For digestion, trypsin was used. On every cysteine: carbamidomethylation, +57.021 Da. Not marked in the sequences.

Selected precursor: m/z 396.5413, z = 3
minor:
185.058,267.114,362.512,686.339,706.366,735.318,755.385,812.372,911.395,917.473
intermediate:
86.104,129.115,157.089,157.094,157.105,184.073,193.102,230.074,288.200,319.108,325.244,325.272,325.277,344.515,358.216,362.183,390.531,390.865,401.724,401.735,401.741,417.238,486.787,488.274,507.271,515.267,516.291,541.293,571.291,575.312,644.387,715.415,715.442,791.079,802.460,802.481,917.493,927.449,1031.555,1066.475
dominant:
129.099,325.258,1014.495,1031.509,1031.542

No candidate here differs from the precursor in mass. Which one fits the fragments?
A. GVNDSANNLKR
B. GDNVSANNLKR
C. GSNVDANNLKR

A. Ion types: b and y; matched: 8 for A, 5 for B and 3 for C.

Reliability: 90%
Fragment assignments: 644.387 y5, 715.415 y6, 358.216 y6++, 802.460 y7, 401.735 y7++, 917.473 y8, 1031.509 y9, 157.094 b2, 1014.495 y9-NH3, 390.865 prec-NH3+++, 129.115 immonium R